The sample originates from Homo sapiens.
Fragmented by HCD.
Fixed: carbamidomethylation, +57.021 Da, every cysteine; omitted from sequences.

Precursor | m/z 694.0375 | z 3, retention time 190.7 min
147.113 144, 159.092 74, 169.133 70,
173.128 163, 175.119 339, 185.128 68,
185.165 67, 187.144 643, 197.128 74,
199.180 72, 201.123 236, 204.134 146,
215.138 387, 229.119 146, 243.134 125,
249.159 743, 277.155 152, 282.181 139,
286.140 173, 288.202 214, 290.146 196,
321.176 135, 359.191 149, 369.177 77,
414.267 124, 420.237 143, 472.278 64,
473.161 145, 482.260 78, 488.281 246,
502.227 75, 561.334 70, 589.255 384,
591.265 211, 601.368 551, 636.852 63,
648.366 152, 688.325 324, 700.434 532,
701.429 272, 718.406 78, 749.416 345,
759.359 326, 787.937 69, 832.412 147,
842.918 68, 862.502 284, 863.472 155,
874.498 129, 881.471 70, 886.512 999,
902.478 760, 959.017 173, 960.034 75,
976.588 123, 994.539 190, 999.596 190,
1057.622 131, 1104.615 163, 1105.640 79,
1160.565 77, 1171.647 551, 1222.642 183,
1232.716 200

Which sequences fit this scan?
YLNDDQVKELLTSFGPLK [99%]

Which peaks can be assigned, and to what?
y1 147.113; a2 249.159; b2 277.155; y4 414.267; int NDDQ 473.161; y5 561.334; y6 648.366; y7 749.416; y14(2+) 787.937; y8 862.502; y16(2+) 902.478; y17(2+) 959.017; y10 1104.615; y11 1232.716

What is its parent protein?
Splicing factor U2AF 65 kDa subunit (U2AF2, P26368), residues 269 to 286.

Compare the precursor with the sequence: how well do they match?
The theoretical m/z is 694.0369, which gives an error of +0.9 ppm.

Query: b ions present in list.
b2.

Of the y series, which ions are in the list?
y1, y4, y5, y6, y7, y8, y10, y11, y14, y16 and y17.